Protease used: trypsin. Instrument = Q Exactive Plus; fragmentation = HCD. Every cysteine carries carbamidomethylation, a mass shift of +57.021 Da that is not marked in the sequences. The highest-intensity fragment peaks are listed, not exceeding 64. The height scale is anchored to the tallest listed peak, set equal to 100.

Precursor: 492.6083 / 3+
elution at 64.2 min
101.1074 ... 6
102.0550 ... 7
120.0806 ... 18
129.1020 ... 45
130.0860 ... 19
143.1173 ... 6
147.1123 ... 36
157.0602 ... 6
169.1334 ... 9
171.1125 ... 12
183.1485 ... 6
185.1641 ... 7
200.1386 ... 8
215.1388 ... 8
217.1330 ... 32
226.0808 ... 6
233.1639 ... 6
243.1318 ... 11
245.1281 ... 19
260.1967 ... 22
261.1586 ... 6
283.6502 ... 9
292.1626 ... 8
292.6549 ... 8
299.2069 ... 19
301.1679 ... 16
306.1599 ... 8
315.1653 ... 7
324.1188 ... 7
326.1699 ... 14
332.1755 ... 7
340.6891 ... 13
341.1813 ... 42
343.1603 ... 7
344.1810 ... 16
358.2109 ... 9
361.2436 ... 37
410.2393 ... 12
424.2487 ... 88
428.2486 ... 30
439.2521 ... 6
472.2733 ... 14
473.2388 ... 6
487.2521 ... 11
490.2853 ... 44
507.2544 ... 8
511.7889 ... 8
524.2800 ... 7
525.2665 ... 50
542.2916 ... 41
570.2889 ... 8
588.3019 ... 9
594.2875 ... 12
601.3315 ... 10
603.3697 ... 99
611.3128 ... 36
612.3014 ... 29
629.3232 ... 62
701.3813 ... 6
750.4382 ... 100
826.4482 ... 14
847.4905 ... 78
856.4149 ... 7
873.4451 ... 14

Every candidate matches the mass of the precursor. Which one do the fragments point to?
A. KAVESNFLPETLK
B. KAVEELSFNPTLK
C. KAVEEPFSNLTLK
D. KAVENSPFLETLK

Candidate D, KAVENSPFLETLK. b and y ions matched to peaks: 11 for A, 6 for B, 6 for C and 15 for D.

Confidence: very strong, 99%
Marked peaks: 147.1123 y1, 260.1967 y2, 361.2436 y3, 490.2853 y4, 603.3697 y5, 750.4382 y6, 847.4905 y7, 424.2487 y7^2+, 200.1386 b2, 299.2069 b3, 428.2486 b4, 542.2916 b5, 629.3232 b6, 315.1653 b6^2+, 873.4451 b8, 129.1020 y1-18, 130.0860 y1-17, 472.2733 y4-18, 410.2393 b4-18, 524.2800 b5-18, 525.2665 b5-17, 611.3128 b6-18, 612.3014 b6-17, 306.1599 b6-18^2+, 856.4149 b8-17, 101.1074 a1, 601.3315 a6, 143.1173 internal-AV-28, 171.1125 internal-AV, 215.1388 internal-TL, 217.1330 internal-PF-28, 233.1639 internal-FL-28, 243.1318 internal-LE, 245.1281 internal-PF, 261.1586 internal-FL, 326.1699 internal-LET-18, 343.1603 internal-VEN, 344.1810 internal-LET, 358.2109 internal-PFL, 487.2521 internal-PFLE, 588.3019 internal-PFLET, 701.3813 internal-PFLETL, 102.0550 immonium E, 120.0806 immonium F